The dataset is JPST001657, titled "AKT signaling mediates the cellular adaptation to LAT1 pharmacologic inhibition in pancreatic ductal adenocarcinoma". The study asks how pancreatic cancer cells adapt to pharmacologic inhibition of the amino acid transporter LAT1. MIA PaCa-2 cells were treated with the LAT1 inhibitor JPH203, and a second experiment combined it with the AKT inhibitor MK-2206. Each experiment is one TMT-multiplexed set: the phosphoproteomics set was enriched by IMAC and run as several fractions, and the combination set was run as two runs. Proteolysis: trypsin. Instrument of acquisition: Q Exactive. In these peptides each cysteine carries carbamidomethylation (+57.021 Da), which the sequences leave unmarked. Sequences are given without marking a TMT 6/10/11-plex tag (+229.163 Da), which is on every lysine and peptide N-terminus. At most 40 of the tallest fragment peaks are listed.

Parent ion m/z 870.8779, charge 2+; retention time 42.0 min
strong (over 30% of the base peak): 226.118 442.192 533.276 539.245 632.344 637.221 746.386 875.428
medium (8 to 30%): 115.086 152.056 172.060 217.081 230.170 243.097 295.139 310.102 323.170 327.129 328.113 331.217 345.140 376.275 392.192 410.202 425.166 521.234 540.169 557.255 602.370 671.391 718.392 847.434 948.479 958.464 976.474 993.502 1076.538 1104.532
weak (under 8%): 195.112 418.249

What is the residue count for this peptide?
13 amino acid residues.

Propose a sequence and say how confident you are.
TSDVNETQPPQS(+79.97)E [confident, 99%]

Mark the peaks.
540.169: y4
637.221: y5
331.217: b1
418.249: b2
533.276: b3
632.344: b4
746.386: b5
875.428: b6
976.474: b7
1104.532: b8
217.081: y2-H3PO4
345.140: y3-H3PO4
442.192: y4-H3PO4
539.245: y5-H3PO4
958.464: b7-H2O
718.392: a5
847.434: a6
948.479: a7
1076.538: a8
195.112: PP internal
226.118: QP internal
323.170: QPP internal
230.170: intact tag

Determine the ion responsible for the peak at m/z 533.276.
m/z 533.276 is identified as b3, representing the first 3 residues (TSD), charge 1+.